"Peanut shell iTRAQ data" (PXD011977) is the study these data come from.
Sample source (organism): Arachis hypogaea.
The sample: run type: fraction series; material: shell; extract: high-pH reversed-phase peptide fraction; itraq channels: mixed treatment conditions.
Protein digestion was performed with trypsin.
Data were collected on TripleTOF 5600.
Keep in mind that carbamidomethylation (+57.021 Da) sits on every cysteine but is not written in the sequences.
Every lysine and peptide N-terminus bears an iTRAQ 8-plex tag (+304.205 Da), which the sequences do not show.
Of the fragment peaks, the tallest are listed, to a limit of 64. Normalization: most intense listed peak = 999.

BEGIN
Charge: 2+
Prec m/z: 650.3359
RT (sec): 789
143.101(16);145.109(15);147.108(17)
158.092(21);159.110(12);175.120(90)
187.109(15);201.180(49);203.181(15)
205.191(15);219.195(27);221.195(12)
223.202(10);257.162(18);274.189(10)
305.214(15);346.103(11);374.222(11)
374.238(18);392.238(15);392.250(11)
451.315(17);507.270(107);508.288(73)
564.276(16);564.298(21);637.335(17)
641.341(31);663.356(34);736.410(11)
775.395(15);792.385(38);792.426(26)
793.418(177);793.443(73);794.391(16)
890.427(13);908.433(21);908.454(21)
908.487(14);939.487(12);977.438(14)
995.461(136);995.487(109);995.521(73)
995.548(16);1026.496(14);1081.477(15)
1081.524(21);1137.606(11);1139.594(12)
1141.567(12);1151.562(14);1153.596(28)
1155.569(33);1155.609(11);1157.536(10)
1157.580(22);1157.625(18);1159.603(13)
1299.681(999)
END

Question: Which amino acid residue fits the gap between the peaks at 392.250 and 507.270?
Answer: Gap 115.020: aspartate (D), residue mass 115.027.

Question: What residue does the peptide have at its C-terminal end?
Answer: Arginine (R).

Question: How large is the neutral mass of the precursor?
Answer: The m/z less the proton mass (1.00728), all multiplied by 2, is 1298.657 Da.

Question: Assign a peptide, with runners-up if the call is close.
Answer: SDGVEFSVR (99%)

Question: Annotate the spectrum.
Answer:
- y7+, 793.418
- b2+, 507.270
- y1+, 175.120
- y4+, 508.288
- b4+, 663.356
- precursor-H2O++, 641.341
- b3+, 564.298
- y1-NH3+, 158.092
- y8+, 908.454
- y2-NH3+, 257.162
- y5+, 637.335
- whole tag, 305.214
- y7-H2O+, 775.395
- b7+, 1026.496
- y8-H2O+, 890.427
- b6+, 939.487
- y6+, 736.410
- b1+, 392.250
- y2+, 274.189

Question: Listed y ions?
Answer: y1, y2, y4, y5, y6, y7 and y8.

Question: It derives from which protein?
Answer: peptidylprolyl isomerase (Ahy_A04g019835, A0A445DGU8), residues 192 to 200 (not unique: other genes encoding it, 1).

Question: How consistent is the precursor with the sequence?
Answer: Calculation gives m/z 650.3459, hence an error of -15.4 ppm.